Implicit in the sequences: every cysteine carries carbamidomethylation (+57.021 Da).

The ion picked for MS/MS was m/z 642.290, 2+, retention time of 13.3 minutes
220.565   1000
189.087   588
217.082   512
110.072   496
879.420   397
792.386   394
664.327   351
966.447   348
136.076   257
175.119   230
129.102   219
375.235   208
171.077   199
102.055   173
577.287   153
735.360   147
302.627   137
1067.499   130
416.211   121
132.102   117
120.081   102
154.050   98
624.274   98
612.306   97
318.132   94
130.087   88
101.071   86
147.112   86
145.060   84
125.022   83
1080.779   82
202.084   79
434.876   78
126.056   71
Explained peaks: 175.119 is y1 +R, 375.235 is y3 +IS, 664.327 is y6 +SSD, 735.360 is y7 +A, 792.386 is y8 +G, 879.420 is y9 +S, 966.447 is y10 +S, 1067.499 is y11 +T, 217.082 is b2 +SE, 318.132 is b3 +T, 189.087 is a2, 145.060 is SG internal, 102.055 is immonium E
Matches:
- SETSSGASSDISR, probability 0.99
Modified residues: none
Chemical formula: C48H82N16O25
Monoisotopic mass: 1282.5637 Da
Matched intensity: 49%
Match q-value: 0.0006
Protein's organism: Plasmodium falciparum
Precursor neutral mass: 1282.565 Da
Stretches of unproven order: S1-E2, S8-D10, I11-S12

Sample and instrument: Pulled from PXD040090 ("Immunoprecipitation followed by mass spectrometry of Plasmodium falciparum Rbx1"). Sample species: Plasmodium falciparum 3D7. The sample: genotype: episomal PfRbx1-myc expression; treatment: Myc-Trap immunoprecipitation; extract: anti-Myc immunoprecipitate eluate. The peptides result from digestion with trypsin. The fragmentation method was HCD, and the measurements were made on Q Exactive HF.